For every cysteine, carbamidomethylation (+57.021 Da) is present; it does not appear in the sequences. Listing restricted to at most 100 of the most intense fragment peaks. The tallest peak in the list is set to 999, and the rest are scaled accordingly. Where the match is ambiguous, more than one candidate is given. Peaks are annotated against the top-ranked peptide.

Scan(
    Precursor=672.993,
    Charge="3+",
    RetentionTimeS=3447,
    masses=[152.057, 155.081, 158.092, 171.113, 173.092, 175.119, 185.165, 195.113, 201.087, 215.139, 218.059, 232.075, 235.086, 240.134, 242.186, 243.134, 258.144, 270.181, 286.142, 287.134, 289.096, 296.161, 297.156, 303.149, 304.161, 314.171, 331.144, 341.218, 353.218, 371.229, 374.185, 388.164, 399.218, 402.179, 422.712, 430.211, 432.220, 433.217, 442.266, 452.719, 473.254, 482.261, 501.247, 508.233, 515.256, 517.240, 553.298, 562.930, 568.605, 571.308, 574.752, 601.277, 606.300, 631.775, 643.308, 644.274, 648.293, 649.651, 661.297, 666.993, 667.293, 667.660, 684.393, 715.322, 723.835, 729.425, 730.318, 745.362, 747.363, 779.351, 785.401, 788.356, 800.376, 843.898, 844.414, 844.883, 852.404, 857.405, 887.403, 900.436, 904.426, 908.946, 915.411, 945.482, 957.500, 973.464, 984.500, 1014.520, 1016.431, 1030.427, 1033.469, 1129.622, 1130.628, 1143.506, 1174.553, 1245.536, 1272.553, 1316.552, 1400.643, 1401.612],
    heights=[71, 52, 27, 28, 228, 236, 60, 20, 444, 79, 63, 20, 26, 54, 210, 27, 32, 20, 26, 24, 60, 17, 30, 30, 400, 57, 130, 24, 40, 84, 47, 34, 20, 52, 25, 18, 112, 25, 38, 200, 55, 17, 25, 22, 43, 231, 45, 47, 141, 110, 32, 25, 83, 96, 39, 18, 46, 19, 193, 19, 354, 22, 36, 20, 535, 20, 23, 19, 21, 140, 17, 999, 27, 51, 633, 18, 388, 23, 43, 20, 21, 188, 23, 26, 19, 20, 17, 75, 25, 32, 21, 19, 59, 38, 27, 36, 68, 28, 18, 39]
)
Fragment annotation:
| m/z | ion |
|---|---|
| 158.092 | y1-NH3+ |
| 173.092 | a2+ |
| 175.119 | y1+ |
| 201.087 | b2+ |
| 215.139 | internal EL-CO |
| 240.134 | internal KE-H2O |
| 242.186 | internal LK |
| 243.134 | internal EL |
| 258.144 | internal KE |
| 287.134 | y2-NH3+ |
| 296.161 | b3-H2O+ |
| 304.161 | y2+ |
| 314.171 | b3+ |
| 353.218 | internal ELK-H2O |
| 371.229 | internal ELK |
| 442.266 | b4+ |
| 452.719 | y7++ |
| 508.233 | y8-H2O++ |
| 517.240 | y8++ |
| 553.298 | b5-H2O+ |
| 568.605 | y14+++ |
| 571.308 | b5+ |
| 574.752 | y9++ |
| 606.300 | y15+++ |
| 631.775 | y10++ |
| 644.274 | y5-NH3+ |
| 661.297 | y5+ |
| 666.993 | precursor-H2O+++ |
| 667.293 | y11++ |
| 684.393 | b6+ |
| 715.322 | y12-NH3++ |
| 723.835 | y12++ |
| 779.351 | y13-H2O++ |
| 788.356 | y13++ |
| 800.376 | y6-NH3+ |
| 843.898 | y14-NH3++ |
| 852.404 | y14++ |
| 857.405 | b15++ |
| 887.403 | y7-NH3+ |
| 900.436 | y15-NH3++ |
| 904.426 | y7+ |
| 908.946 | y15++ |
| 973.464 | y16++ |
| 984.500 | b9+ |
| 1033.469 | y8+ |
| 1316.552 | y11-NH3+ |
Peptide call: AELKEIANDESRPMEER (99%)
Monoisotopic mass: 2015.9582 Da
Bonds covered: 13 of 16
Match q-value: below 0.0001
Protein match: Small ribosomal subunit protein uS14 (rpsN, Q5LW45)
Position in protein: 25-41
Organism: Ruegeria pomeroyi
Residues the ladder does not order: S11-R12, P13-E15

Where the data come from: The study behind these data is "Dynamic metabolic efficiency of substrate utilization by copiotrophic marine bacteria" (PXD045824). The study covers Alteromonas macleodii and Ruegeria pomeroyi DSS-3. Conditions of this sample: strain: DSS-3; material: cells; medium: glucose + acetate. Enzyme used for proteolysis: trypsin. Acquired on Orbitrap Fusion.